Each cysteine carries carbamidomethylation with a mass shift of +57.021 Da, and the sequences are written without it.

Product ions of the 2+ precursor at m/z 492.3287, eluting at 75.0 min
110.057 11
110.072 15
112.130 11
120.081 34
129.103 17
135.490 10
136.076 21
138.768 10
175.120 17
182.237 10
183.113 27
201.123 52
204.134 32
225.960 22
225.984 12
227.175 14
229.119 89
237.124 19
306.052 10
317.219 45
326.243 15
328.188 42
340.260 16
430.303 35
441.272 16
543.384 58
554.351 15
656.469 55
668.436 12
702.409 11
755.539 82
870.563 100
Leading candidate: IDVLLLLGK
Est. probability: 99%
Calculated mass: 982.6427 Da | Intensity explained: 73% | Cleavages seen: 7 of 8 | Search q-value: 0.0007
Assignments:
204.134	y2
317.219	y3
430.303	y4
543.384	y5
656.469	y6
755.539	y7
870.563	y8
229.119	b2
328.188	b3
441.272	b4
554.351	b5
129.103	y1-H2O
201.123	a2
227.175	internal-LL
326.243	internal-VLL
340.260	internal-LLL

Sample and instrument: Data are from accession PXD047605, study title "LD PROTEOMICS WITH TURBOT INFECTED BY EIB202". The sample comes from Scophthalmus maximus. Conditions of this sample: material: liver lipid droplets; time: 48 hours post-injection; treatment: PBS injection (control). Digestion was done with trypsin. The peptide ions were fragmented by HCD; the mass spectrometer was Q Exactive HF.